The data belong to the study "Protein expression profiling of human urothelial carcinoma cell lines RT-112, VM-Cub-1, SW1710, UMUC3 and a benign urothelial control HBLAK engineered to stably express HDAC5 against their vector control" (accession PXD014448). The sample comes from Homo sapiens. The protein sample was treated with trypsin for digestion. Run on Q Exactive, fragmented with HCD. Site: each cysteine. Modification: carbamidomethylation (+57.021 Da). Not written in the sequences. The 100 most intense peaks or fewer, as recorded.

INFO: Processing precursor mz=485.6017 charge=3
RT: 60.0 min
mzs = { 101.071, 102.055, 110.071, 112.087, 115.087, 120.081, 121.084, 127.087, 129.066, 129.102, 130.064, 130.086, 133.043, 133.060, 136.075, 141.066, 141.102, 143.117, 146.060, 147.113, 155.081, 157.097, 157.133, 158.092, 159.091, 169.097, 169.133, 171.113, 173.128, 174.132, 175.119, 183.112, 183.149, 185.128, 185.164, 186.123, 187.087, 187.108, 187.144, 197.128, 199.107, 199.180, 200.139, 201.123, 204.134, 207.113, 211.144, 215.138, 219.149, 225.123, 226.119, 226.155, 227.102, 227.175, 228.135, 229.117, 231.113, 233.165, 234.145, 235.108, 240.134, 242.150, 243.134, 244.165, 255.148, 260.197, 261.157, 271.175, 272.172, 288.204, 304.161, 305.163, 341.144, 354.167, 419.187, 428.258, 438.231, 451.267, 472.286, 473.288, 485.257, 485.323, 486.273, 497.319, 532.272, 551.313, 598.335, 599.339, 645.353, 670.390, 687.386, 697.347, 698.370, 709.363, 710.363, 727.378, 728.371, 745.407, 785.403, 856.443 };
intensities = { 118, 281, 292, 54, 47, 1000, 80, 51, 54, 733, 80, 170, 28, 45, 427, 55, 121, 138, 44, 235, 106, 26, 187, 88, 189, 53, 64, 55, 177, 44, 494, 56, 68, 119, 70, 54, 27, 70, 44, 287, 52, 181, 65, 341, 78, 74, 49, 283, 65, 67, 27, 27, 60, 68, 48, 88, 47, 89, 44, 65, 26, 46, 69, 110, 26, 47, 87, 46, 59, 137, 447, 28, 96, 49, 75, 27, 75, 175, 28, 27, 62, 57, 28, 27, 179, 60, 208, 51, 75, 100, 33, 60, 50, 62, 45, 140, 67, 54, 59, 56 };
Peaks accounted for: 102.055 (imm. E); 112.087 (imm. R-NH3); 158.092 (y1-NH3); 175.119 (y1); 201.123 (a2); 229.117 (b2); 304.161 (y2); 305.163 (y2 M+1); 419.187 (y3); 532.272 (y4); 645.353 (y5); 670.390 (y11++); 697.347 (b6)
Proposed peptides:
1. DIKPENLLLDER: 99%
Mods: none
Formula: C63H107N17O22
Theoretical neutral mass: 1453.7777 Da
Precursor mass error: +3.9 ppm
Bond coverage: 8 of 11
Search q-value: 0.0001
Taxon: Homo sapiens
Precursor neutral mass: 1453.783 Da
Order taken from the database: K3-N6